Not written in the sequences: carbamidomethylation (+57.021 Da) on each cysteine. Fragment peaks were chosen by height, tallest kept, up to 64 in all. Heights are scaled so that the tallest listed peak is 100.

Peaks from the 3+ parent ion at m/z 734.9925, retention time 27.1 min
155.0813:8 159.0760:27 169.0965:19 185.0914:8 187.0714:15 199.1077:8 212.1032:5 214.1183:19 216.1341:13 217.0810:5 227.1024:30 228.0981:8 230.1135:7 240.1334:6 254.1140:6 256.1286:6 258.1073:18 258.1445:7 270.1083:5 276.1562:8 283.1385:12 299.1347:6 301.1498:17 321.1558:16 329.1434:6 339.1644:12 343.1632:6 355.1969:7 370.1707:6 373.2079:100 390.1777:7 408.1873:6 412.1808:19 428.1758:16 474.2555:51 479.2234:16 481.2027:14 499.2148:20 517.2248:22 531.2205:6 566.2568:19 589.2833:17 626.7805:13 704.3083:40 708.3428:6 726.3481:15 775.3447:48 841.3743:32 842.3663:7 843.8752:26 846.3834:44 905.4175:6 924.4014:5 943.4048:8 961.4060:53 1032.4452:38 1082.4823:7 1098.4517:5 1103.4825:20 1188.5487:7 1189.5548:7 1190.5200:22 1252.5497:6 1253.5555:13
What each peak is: 155.0813 int(PG), 159.0760 int(AS), 185.0914 int(PS), 187.0714 int(AD), 199.1077 int(TP), 212.1032 int(AAS-H2O), 214.1183 b_3+, 217.0810 int(SE), 227.1024 int(EP), 230.1135 int(AAS), 258.1073 int(AAD), 258.1445 y_2-H2O+, 276.1562 y_2+, 283.1385 b_4-H2O+, 301.1498 b_4+, 329.1434 int(GPSS), 339.1644 int(PGPS), 343.1632 int(PSSA), 355.1969 y_3-H2O+, 370.1707 b_5-H2O+, 373.2079 y_3+, 474.2555 y_4+, 499.2148 b_6-H2O+, 517.2248 b_6+, 589.2833 y_5+, 704.3083 y_6+, 775.3447 y_7+, 843.8752 y_18++, 846.3834 y_8+, 924.4014 b_11-H2O+, 943.4048 y_9-H2O+, 961.4060 y_9+, 1032.4452 y_10+, 1082.4823 b_13-H2O+, 1103.4825 y_11+, 1190.5200 y_12+
Proposed sequence: AAASSEPGPSSASAADAADDTPEK (0.99)
Modified residues: none
Chemical formula: C88H139N25O41
Theoretical neutral mass: 2201.9560 Da
Mass error: -0.2 ppm
Bond coverage: 14 of 23

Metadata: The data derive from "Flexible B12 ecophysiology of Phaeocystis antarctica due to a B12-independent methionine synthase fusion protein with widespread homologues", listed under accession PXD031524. Material from Phaeocystis antarctica was analysed. The study examines how the Antarctic haptophyte Phaeocystis antarctica responds to a matrix of iron and vitamin B12 conditions, testing whether it requires B12. Cultures were analysed by label-free shotgun proteomics with proteogenomics, which detected a B12-independent methionine synthase fusion protein (MetE-fusion). Enzyme used for proteolysis: trypsin. The measurements were made on Q Exactive.